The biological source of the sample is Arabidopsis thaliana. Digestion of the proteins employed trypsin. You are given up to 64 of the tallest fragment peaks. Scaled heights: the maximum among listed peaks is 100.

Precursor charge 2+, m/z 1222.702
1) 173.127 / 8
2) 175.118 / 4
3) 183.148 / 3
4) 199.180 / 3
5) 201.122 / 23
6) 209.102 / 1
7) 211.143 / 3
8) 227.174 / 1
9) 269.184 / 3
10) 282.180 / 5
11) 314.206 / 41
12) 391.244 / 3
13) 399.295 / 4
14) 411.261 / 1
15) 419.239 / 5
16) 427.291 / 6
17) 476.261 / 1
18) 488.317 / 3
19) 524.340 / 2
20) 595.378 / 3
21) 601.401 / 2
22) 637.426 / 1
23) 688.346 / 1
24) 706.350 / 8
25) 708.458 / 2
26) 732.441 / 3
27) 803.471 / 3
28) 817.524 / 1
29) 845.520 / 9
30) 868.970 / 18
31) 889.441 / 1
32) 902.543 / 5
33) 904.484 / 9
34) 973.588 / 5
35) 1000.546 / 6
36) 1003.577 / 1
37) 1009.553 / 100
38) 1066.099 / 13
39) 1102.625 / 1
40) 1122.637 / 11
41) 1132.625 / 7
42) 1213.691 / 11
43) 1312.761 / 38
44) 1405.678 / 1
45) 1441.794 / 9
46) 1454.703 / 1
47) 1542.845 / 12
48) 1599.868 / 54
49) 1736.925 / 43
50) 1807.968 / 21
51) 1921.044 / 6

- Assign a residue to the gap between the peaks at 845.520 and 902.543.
  The gap comes to 57.023. The residue that fits is glycine (G), residue mass 57.021.

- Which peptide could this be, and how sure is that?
  TVLIPIAHGTEPLEAVAMITVLR
Certainty: 99%
Next best: none

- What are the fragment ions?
  173.127 a2+ | 175.118 y1+ | 183.148 int IP-CO | 199.180 int LI-CO | 201.122 b2+ | 209.102 int AH | 211.143 int IP | 227.174 int LI | 282.180 int PIA | 314.206 b3+ | 399.295 a4+ | 419.239 int PIAH | 427.291 b4+ | 476.261 int PIAHG | 488.317 y4+ | 524.340 b5+ | 601.401 y5+ | 637.426 b6+ | 708.458 b7+ | 732.441 y6+ | 803.471 y7+ | 817.524 a8+ | 845.520 b8+ | 868.970 y16++ | 902.543 b9+ | 904.484 y17++ | 973.588 y9+ | 1000.546 y19-H2O++ | 1009.553 y19++ | 1066.099 y20++ | 1102.625 y10+ | 1122.637 y21++ | 1132.625 b11+ | 1213.691 p-H2O++ | 1312.761 y12+ | 1441.794 y13+ | 1542.845 b15+ | 1599.868 y15+ | 1736.925 y16+ | 1807.968 y17+ | 1921.044 y18+

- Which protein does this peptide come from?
  Protein DJ-1 homolog A (DJ1A, Q9FPF0), residues 7 to 29.